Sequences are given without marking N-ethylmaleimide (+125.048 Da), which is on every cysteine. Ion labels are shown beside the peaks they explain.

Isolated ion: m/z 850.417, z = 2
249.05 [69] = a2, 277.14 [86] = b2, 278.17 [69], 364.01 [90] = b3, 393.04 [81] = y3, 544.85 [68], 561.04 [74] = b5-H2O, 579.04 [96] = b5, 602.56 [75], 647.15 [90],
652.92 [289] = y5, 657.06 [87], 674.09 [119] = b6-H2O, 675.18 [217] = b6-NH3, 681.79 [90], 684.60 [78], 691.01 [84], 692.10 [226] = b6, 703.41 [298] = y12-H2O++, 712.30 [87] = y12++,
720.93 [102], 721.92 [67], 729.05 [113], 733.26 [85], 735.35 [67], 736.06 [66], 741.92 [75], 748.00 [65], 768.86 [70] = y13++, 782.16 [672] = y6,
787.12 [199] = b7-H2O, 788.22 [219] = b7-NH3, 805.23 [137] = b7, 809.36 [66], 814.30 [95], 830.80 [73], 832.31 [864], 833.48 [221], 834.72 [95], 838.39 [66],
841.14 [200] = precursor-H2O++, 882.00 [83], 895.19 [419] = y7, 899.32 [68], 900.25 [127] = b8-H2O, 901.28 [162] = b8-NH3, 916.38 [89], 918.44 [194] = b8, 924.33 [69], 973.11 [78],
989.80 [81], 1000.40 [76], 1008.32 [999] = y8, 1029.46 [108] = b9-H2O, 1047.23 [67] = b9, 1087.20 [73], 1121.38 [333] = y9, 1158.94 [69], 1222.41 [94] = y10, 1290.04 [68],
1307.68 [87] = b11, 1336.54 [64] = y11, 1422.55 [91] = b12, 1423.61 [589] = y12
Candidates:
1. YISNTILIEEMDMK [0.99]
Modifications: none; Elemental formula: C74H122N16O25S2; Calculated mass: 1698.8208 Da; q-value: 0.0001; Precursor neutral mass: 1698.819 Da; Order not shown by the fragments: E10-M11, M13-K14

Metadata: Digested with trypsin. Instrument and fragmentation method: Orbitrap Fusion Lumos, CID. Expect fragment mass errors of up to 0.5 m/z.